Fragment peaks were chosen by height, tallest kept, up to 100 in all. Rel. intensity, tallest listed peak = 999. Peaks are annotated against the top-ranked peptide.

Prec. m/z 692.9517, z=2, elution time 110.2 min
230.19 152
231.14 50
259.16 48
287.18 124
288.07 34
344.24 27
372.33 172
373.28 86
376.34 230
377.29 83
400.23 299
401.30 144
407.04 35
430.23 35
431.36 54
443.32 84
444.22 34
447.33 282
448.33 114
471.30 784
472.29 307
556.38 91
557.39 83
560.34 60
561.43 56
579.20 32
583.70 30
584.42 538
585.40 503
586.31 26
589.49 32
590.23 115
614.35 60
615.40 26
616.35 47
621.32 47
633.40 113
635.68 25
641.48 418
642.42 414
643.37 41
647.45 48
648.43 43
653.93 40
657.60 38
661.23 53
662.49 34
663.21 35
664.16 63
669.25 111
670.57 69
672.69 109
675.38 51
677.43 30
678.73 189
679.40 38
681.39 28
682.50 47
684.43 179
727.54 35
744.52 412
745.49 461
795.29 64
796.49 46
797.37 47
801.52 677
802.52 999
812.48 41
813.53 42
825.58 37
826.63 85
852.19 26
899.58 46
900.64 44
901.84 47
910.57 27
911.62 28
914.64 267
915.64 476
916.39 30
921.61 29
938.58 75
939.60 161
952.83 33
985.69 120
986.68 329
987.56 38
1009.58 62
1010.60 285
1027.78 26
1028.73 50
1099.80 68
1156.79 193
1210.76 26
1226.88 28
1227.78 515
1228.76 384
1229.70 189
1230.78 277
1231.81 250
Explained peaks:
a1 259.16
b1 287.18
a2 372.33
y1 376.34
y1 isotope 377.29
b2 400.23
a3 443.32
y2 447.33
y2 isotope 448.33
b3 471.30
b3 isotope 472.29
a4 556.38
y3 560.34
b4 584.42
b5 641.48
y4 647.45
y5-NH3 727.54
y5 744.52
y6 801.52
b7 825.58
a8 910.57
y7 914.64
b8 938.58
y8 985.69
b9 1009.58
Plausible peptides:
#1 [TMT6plex]-GLALGPSLAK[TMT6plex] (prob. 0.99)
Modified residues: a TMT 6/10/11-plex tag on the N-terminus and a TMT 6/10/11-plex tag on K10 | Calculated mass: 1383.8855 Da | Precursor mass error: +2.4 ppm | Intensity explained: 38% | Bond coverage: 9 of 9 | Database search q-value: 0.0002 | Taxon: Homo sapiens | Observed mass: 1383.889 Da | Order not fixed by the main ion series: none

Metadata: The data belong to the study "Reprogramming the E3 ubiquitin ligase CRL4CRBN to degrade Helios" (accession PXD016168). The sample is from Homo sapiens. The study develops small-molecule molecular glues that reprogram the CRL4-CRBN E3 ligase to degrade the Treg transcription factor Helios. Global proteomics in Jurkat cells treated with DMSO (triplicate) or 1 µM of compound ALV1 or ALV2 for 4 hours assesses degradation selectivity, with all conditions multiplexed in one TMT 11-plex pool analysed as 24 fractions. The sample: run type: fraction series; strain: Jurkat; material: cells; health: T-cell acute lymphoblastic leukemia cell line; time: 4 hours; tmt channels: vehicle (DMSO) x3, ALV1 1 µM, ALV2 1 µM; fraction: 9. The protease used was trypsin. Spectra were acquired by CID fragmentation; the instrument was Orbitrap Fusion Lumos. Fragment m/z values are accurate only to about 0.5.